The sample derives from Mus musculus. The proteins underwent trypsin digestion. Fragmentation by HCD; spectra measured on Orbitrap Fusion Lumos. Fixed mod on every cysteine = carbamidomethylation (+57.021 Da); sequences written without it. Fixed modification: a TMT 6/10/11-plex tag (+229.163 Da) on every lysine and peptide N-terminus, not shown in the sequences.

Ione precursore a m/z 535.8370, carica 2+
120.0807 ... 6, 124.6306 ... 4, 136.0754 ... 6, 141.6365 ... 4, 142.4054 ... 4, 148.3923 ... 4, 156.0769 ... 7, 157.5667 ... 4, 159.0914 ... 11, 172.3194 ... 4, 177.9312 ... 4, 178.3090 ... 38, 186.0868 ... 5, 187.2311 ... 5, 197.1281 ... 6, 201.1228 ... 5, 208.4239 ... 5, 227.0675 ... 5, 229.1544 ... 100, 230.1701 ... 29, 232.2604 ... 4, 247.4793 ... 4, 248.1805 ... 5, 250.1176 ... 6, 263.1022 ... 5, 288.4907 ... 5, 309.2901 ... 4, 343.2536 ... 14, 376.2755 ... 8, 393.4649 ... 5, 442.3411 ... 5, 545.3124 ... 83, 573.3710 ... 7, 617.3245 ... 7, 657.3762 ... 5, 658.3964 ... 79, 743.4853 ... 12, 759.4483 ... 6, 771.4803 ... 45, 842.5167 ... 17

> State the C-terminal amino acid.
Leucine or isoleucine, i.e. L/I.

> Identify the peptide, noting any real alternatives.
- LSDLLAPI (highly likely, 95%)

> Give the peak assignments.
229.1544 = y_2, 343.2536 = b_1, 545.3124 = b_3, 658.3964 = b_4, 771.4803 = b_5, 842.5167 = b_6, 743.4853 = a_5, 230.1701 = tag ion

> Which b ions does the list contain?
b1, b3, b4, b5 and b6.

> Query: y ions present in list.
y2.

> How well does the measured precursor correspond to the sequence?
Referenced to the computed m/z of 535.8366, the error is +0.8 ppm.